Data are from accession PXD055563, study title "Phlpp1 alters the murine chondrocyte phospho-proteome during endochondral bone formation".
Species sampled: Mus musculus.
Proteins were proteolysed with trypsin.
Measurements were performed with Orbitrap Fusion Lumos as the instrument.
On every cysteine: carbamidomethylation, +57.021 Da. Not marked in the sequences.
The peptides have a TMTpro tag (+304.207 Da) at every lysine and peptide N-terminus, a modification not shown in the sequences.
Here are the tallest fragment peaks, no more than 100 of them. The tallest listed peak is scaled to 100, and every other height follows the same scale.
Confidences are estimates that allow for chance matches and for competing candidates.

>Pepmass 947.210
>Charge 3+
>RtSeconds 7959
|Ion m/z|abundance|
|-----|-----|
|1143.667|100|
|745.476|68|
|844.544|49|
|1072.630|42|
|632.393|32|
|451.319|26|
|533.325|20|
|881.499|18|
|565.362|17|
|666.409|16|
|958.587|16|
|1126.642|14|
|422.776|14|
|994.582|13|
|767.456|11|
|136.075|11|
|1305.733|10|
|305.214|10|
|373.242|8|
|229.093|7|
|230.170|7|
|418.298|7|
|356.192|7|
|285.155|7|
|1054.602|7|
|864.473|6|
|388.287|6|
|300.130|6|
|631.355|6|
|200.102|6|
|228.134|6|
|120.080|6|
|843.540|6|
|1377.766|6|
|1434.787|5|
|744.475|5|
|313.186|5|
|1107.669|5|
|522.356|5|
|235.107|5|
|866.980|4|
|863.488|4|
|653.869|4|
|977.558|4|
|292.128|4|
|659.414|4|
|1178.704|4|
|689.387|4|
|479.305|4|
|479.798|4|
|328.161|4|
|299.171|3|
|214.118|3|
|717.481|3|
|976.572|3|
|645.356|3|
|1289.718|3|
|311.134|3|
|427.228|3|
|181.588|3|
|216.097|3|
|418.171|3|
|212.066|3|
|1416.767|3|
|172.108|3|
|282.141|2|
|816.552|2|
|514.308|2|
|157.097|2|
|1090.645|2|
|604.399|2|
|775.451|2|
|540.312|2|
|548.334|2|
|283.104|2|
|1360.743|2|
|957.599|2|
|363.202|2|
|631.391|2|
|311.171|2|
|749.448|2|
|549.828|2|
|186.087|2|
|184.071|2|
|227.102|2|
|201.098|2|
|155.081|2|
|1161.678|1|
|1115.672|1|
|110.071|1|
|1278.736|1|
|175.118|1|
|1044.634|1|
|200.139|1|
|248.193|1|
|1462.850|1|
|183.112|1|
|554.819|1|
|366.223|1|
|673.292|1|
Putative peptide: LDVLVNNAYAGVQAILNTTNK (very strong)
Mods: only the fixed ones
Formula: C114[13C]14H213N29[15N]4O38
Theoretical neutral mass: 2838.6100 Da
Bond coverage: 18 of 20
From protein: Dehydrogenase/reductase SDR family member 1 (Dhrs1, Q99L04)
Precursor neutral mass: 2838.608 Da
Peak identities: 451.319 is y1 | 565.362 is y2 | 666.409 is y3 | 767.456 is y4 | 881.499 is y5 | 994.582 is y6 | 1107.669 is y7 | 1178.704 is y8 | 1462.850 is y11 | 418.298 is b1 | 533.325 is b2 | 632.393 is b3 | 745.476 is b4 | 844.544 is b5 | 958.587 is b6 | 1072.630 is b7 | 1143.667 is b8 | 1377.766 is b10 | 1434.787 is b11 | 548.334 is y2-NH3 | 749.448 is y4-H2O | 863.488 is y5-H2O | 864.473 is y5-NH3 | 976.572 is y6-H2O | 977.558 is y6-NH3 | 1090.645 is y7-NH3 | 1161.678 is y8-NH3 | 1126.642 is b8-NH3 | 1360.743 is b10-NH3 | 1416.767 is b11-H2O | 604.399 is a3 | 717.481 is a4 | 816.552 is a5 | 1044.634 is a7 | 1115.672 is a8 | 157.097 is GV internal | 172.108 is QA-CO internal | 186.087 is NA internal | 200.102 is QA internal | 200.139 is VQ-CO internal | 201.098 is NN-CO internal | 214.118 is VN internal | 216.097 is NT internal | 228.134 is VQ internal | 229.093 is NN internal | 235.107 is AY internal | 285.155 is GVQ internal | 292.128 is YAG internal | 299.171 is VQA internal | 300.130 is NNA internal | 313.186 is QAI internal | 328.161 is VNN internal | 356.192 is AGVQ internal | 136.075 is immonium Y | 305.214 is tag ion